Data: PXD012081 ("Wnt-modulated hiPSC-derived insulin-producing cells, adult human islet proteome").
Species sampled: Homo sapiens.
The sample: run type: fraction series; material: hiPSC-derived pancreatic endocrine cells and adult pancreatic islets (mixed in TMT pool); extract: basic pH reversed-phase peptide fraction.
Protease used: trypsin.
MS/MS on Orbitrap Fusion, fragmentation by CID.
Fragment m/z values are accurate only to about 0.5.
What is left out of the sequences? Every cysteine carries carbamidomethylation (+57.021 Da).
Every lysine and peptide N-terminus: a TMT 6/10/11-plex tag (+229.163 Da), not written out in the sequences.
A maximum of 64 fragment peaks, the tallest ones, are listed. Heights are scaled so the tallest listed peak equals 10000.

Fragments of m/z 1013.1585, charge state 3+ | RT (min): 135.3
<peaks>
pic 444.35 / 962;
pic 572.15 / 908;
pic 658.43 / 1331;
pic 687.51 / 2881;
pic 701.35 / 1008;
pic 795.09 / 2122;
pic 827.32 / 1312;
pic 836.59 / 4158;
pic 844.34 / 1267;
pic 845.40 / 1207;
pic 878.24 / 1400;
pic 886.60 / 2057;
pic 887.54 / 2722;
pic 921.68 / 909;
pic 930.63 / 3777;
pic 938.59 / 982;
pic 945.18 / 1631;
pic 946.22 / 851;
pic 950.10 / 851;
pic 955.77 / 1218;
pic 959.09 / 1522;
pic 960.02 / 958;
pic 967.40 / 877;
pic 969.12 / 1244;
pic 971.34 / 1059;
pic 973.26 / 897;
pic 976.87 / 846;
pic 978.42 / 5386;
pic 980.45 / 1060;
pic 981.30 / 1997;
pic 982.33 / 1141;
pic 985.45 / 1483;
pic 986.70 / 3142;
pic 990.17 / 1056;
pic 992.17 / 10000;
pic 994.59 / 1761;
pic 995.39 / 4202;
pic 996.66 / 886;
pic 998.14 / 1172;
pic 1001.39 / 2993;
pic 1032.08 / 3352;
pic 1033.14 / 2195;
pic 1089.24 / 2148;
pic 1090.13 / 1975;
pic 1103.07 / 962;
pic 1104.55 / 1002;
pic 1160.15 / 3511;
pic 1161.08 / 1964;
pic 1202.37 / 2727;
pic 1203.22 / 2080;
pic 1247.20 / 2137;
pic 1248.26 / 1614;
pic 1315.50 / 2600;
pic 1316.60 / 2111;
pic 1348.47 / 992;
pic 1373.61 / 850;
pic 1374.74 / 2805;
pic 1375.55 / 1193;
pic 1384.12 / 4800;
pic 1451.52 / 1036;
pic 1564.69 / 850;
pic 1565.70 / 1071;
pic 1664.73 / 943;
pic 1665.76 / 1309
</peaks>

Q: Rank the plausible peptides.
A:
1. LTLSGSDSVILGDTTTSGASDEEDGQPR, probability 99%

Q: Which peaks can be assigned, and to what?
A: [(945.18, "y(8)"), (1032.08, "y(9)"), (1103.07, "y(10)"), (1160.15, "y(11)"), (1247.20, "y(12)"), (990.17, "b(8)"), (1089.24, "b(9)"), (1202.37, "b(10)"), (1315.50, "b(11)"), (1104.55, "b(21)^2"), (1384.12, "b(26)^2"), (1348.47, "y(27)^2 or y(13)"), (946.22, "y(8) M+1"), (1033.14, "y(9) M+1"), (1161.08, "y(11) M+1"), (1203.22, "b(10) M+1"), (1248.26, "y(12) M+1"), (1316.60, "b(11) M+1")]

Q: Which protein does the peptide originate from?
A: Serine incorporator 3 (SERINC3, Q13530), residues 364 to 391.